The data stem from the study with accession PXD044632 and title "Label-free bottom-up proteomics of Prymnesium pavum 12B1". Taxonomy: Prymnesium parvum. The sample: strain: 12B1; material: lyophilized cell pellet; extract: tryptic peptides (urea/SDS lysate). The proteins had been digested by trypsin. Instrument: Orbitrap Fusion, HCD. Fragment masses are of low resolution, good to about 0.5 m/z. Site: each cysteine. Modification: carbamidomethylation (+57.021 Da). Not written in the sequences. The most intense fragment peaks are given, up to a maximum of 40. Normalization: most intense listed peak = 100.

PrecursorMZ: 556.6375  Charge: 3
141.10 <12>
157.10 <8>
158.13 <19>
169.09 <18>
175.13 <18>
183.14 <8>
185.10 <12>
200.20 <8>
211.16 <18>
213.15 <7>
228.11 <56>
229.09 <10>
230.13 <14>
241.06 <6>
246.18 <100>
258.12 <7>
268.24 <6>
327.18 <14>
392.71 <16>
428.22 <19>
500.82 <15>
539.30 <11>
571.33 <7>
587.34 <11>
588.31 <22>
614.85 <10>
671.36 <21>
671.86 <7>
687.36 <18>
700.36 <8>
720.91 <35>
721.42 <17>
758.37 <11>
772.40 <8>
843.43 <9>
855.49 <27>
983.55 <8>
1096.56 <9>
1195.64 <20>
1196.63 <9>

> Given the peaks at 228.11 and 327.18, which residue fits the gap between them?
Subtraction gives 99.07, which matches the residue mass of valine (V) (99.07).

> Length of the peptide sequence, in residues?
It contains 15 residues.

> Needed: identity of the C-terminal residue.
Arginine, symbol R.

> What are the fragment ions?
* 175.13 = y1 +R
* 246.18 = y2 +A
* 571.33 = y5 +PLD
* 392.71 = y7++ +GR
* 500.82 = y9++ +TD
* 614.85 = y11++ +LD
* 671.36 = y12++ +L
* 720.91 = y13++ +V
* 228.11 = b2 +VQ
* 327.18 = b3 +V
* 157.10 = y1-H2O
* 158.13 = y1-NH3
* 983.55 = y9-NH3
* 211.16 = b2-NH3
* 200.20 = a2

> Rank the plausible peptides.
{"VQVLLDTDGRPLDAR": "99%"}

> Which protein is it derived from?
Uncharacterized protein (AB1Y20_017270, A0AB34JK02), residues 184 to 198.